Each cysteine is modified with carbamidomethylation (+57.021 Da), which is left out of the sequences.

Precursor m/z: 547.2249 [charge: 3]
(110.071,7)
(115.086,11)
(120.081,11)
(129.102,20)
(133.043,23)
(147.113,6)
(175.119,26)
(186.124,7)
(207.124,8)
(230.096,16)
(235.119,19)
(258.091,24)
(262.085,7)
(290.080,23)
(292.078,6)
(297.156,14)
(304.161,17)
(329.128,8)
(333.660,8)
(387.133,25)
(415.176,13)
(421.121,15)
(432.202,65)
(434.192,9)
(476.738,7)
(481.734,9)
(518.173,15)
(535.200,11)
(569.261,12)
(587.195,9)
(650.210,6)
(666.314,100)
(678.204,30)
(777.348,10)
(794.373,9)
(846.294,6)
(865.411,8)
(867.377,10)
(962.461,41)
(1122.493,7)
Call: PCEMCPAQPHPCR (99%)
Modified residues: only the fixed ones
Molecular formula: C65H102N22O20S4
Explained intensity: 83%
Bonds covered: 10 of 12
Protein: Fibrillin-1 (FBN1, P35555)
Organism: Homo sapiens
Marked peaks: immonium H (110.071) | immonium C(cam) (133.043) | y1 (175.119) | PH-CO internal (207.124) | a2 (230.096) | PH internal (235.119) | b2 (258.091) | CE-CO internal (262.085) | CE internal (290.080) | MC internal (292.078) | PAQ internal (297.156) | CPA internal (329.128) | y5 2+ (333.660) | b3 (387.133) | y3-NH3 (415.176) | CEM internal (421.121) | y3 (432.202) | y8 2+ (481.734) | b4 (518.173) | y4 (569.261) | a5 (650.210) | y5 (666.314) | b5 (678.204) | y6-NH3 (777.348) | y6 (794.373) | b7 (846.294) | y7 (865.411) | y8 (962.461) | y9 (1122.493)

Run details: Species: Homo sapiens. Sample conditions: clinical group: histologically normal; time: adult; material: urinary bladder; extract: basic reversed-phase peptide fractionation; method: basic reversed-phase fractionation, LTQ Orbitrap Elite; fraction: 08. MS/MS fragmentation: HCD.